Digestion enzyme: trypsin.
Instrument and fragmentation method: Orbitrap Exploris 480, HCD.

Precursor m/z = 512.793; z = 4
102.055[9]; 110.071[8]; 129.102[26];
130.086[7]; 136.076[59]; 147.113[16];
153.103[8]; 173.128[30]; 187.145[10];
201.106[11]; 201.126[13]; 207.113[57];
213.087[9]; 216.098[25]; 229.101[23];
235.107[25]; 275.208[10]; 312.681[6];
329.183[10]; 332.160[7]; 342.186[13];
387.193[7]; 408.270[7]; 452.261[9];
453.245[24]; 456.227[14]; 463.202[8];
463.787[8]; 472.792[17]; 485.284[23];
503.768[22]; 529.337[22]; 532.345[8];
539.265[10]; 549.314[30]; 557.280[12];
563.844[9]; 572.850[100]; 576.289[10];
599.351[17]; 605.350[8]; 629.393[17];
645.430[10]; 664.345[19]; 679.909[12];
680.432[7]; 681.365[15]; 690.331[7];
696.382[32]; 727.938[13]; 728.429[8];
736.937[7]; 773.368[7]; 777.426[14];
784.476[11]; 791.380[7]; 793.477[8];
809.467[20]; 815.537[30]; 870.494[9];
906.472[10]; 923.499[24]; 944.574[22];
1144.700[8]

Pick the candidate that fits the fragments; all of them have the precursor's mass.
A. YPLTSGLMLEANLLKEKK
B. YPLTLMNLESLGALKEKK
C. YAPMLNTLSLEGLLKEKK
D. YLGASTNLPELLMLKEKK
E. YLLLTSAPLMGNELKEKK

Choose C, YAPMLNTLSLEGLLKEKK. Number of matched b and y ions: 4 for A, 4 for B, 22 for C, 5 for D and 4 for E.

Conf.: confident
Identified fragments: 147.113 (y1), 275.208 (y2), 532.345 (y4), 645.430 (y5), 815.537 (y7), 408.270 (y7²⁺), 944.574 (y8), 472.792 (y8²⁺), 529.337 (y9²⁺), 1144.700 (y10), 572.850 (y10²⁺), 629.393 (y11²⁺), 679.909 (y12²⁺), 736.937 (y13²⁺), 793.477 (y14²⁺), 605.350 (y16³⁺), 235.107 (b2), 332.160 (b3), 463.202 (b4), 576.289 (b5), 690.331 (b6), 791.380 (b7), 129.102 (y1-H2O), 130.086 (y1-NH3), 463.787 (y8-H2O²⁺), 563.844 (y10-H2O²⁺), 727.938 (y13-H2O²⁺), 728.429 (y13-NH3²⁺), 784.476 (y14-H2O²⁺), 773.368 (b7-H2O), 207.113 (a2), 201.106 (int(PM-CO)), 229.101 (int(PM)), 342.186 (int(PML)), 456.227 (int(PMLN)), 102.055 (imm E), 136.076 (imm Y)
Apparently also in the isolation window: TNLFGAVFR (2+), giving 216.098 (b2), 329.183 (b3), 549.314 (y5), 696.382 (y6), 809.467 (y7)